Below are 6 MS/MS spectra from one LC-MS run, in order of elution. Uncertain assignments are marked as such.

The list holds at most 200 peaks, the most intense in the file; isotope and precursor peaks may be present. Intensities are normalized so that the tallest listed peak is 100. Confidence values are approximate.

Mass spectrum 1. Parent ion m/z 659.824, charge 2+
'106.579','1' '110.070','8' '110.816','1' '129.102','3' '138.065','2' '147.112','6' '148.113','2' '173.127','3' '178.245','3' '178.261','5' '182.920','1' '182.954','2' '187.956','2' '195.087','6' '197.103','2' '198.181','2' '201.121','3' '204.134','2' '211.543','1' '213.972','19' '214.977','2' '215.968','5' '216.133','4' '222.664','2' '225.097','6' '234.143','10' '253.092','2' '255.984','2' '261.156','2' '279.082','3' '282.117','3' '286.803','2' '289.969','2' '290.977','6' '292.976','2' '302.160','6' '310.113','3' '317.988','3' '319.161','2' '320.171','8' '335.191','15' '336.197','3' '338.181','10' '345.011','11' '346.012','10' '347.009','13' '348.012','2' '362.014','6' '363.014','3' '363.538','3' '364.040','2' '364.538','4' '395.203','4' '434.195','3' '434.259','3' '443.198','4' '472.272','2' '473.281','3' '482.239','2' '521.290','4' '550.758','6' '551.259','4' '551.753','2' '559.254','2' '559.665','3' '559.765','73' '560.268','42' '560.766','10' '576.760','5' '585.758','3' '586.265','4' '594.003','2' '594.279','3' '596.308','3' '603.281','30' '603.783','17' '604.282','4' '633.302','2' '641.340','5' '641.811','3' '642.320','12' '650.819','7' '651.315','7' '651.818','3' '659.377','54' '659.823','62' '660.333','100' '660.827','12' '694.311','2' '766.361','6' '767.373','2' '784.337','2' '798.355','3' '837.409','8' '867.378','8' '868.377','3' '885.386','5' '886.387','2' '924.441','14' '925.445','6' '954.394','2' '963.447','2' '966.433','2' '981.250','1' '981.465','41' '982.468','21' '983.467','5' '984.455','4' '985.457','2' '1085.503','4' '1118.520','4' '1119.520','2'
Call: ISHGSAC[+71.0371]ASVTSK
Estimated probability: 0.90
Assigned peaks:
y11++: 559.765
p++: 659.823
y11++ 13C: 560.268
y10: 981.465
y12++: 603.281
y10 13C: 982.468
y12++ 13C: 603.783
y3: 335.191
y9: 924.441
y2: 234.143
b3: 338.181
y11++ 13C2: 560.766
b3-H2O: 320.171
b9-H2O: 867.378
y8: 837.409
immonium H: 110.070
p-H2O++: 650.819
p-H2O++ 13C: 651.315
int(HG): 195.087
y11-H2O++: 550.758
y1: 147.112
int(SH): 225.097
y9 13C: 925.445
b9: 885.386
y10 13C2: 983.467
y5: 521.290
y12++ 13C2: 604.282
b4: 395.203
y11-H2O++ 13C: 551.259
b10: 984.455
b9++: 443.198
y11: 1118.520
y2-H2O: 216.133
b11: 1085.503
y12-H2O++: 594.279
b9-H2O++: 434.195
p-H2O++ 13C2: 651.818
y4: 434.259
y1-H2O: 129.102
b2: 201.121
y3 13C: 336.197
a2: 173.127
int(SHG): 282.117
b8: 798.355
b9-H2O 13C: 868.377
b10-H2O: 966.433
b10 13C: 985.457
y11 13C: 1119.520
b9 13C: 886.387
y10-H2O: 963.447
b5: 482.239
int(SH-CO): 197.103
y1 13C: 148.113

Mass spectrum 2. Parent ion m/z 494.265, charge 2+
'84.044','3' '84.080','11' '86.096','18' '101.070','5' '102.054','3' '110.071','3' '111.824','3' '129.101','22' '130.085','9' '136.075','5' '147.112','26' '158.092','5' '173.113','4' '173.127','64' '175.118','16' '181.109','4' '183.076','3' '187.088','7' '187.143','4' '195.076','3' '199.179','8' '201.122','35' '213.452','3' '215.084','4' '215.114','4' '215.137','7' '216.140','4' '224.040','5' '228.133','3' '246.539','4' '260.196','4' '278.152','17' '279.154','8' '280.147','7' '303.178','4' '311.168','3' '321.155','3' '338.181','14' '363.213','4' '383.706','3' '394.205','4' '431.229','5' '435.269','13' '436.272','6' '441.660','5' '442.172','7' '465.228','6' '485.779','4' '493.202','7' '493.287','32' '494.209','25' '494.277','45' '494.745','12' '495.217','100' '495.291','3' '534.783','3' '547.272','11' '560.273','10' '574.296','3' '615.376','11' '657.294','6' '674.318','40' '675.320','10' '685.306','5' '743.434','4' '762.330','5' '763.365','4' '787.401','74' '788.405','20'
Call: TVINEQQR
Estimated probability: 0.99
Assigned peaks:
y6: 787.401
a2: 173.127
y5: 674.318
b2: 201.122
y6 13C: 788.405
immonium L/I: 86.096
y1: 175.118
y5 13C: 675.320
y4: 560.273
y5-NH3: 657.294
immonium Q: 101.070
y1-NH3: 158.092
y3: 431.229
y6++: 394.205
y2: 303.178
immonium E-H2O: 84.044
int(IN): 228.133
immonium E: 102.054

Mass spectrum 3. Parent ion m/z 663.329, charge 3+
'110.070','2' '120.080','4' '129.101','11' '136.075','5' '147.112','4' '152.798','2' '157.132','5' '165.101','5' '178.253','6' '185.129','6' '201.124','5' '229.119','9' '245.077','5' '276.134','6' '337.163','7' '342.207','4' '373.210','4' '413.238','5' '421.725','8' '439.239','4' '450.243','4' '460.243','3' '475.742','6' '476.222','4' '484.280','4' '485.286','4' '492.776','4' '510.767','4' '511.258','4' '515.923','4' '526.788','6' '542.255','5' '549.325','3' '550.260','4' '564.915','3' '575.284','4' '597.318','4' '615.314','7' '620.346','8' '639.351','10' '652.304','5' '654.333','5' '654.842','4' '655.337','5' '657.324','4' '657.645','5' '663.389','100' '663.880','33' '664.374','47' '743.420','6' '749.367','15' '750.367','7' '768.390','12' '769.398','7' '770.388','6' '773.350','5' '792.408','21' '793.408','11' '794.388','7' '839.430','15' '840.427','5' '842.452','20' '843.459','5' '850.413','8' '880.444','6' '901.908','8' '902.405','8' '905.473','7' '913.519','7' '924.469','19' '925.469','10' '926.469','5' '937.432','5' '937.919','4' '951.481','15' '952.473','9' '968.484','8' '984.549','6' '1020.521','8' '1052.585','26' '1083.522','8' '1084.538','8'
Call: GAAHLGLGDLDEAESNYKK
Estimated probability: 0.99
Assigned peaks:
b9: 792.408
y7: 839.430
y6: 768.390
b9 13C: 793.408
y1-H2O: 129.101
y5: 639.351
b11: 1020.521
y9: 1083.522
y8: 968.484
b7: 620.346
y6 13C: 769.398
b4: 337.163
b10: 905.473
y8-H2O++: 475.742
y9++: 542.255
p-NH3+++: 657.645
immonium Y: 136.075
y7 13C: 840.427
y1: 147.112
b12++: 575.284
b11++: 510.767
b5: 450.243
p-H2O+++: 657.324
y8-NH3++: 476.222
immonium H: 110.070

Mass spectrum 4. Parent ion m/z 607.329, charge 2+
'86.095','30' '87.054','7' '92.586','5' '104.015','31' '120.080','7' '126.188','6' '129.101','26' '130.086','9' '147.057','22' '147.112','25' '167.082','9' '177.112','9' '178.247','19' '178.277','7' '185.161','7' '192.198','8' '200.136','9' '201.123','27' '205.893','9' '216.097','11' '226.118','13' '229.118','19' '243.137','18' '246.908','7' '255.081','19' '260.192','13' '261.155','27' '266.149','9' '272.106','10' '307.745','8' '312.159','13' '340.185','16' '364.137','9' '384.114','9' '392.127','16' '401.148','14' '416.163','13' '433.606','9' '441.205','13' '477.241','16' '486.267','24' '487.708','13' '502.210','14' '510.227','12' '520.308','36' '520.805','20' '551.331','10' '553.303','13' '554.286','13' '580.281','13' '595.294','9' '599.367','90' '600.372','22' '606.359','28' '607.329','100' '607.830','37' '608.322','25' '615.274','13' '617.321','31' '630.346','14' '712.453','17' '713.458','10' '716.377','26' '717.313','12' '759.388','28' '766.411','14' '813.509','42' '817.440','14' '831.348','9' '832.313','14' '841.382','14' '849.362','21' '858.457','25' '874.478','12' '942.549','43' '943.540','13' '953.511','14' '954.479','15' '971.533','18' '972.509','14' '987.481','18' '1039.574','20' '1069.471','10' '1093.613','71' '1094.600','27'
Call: C[+71.0371]PETIPEILK
Estimated probability: 0.90
Assigned peaks:
p++: 607.329
y5: 599.367
y8: 942.549
y7: 813.509
p++ 13C: 607.830
y9++: 520.308
immonium L/I: 86.095
y1-H2O: 129.101
y1: 147.112
y5 13C: 600.372
a1: 147.057
y9++ 13C: 520.805
y6: 712.453
int(IPE): 340.185
b7: 841.382
b3: 401.148
b5: 615.274
y2: 260.192
b2: 272.106
y6 13C: 713.458
y1-NH3: 130.086

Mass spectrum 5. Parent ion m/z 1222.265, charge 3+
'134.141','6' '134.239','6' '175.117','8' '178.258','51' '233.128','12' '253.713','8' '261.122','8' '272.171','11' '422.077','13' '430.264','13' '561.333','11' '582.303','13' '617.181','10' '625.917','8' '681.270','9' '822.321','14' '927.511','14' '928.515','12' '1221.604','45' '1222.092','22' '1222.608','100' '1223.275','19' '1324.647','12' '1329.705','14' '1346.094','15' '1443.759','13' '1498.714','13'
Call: DAEYDEVVEIDLNTLEPYINGPFTPDLATPVSK
Estimated probability: 0.60
Assigned peaks:
y9: 927.511
b7: 822.321
y13: 1329.705
y14: 1443.759
y4: 430.264
y9 13C: 928.515

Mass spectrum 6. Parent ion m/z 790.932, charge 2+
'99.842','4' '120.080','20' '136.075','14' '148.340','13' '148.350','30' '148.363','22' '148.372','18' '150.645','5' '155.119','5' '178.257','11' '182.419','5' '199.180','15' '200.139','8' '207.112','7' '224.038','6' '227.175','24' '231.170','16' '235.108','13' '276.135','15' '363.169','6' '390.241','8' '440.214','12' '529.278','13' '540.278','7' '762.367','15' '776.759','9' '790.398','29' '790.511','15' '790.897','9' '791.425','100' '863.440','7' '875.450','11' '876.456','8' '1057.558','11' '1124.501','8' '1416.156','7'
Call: IIYVDDGVLSFQVL
Estimated probability: 0.85
Assigned peaks:
b2: 227.175
immonium F: 120.080
y2: 231.170
a2: 199.180
immonium Y: 136.075
b8: 875.450
b10-H2O: 1057.558
b3: 390.241
b8 13C: 876.456
int(SFQ): 363.169

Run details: Yeast (Saccharomyces cerevisiae) strains expressing HA-tagged Tom40 or a Tom40-18 variant were compared with a pdr5-deletion strain carrying the empty p426-ADH vector, four replicates each. The design likely probes proteins associated with the mitochondrial outer membrane translocase Tom40. Conditions of this sample: organism: Saccharomyces cerevisiae. Peptides were produced with trypsin as the protease. The data were collected using HCD fragmentation.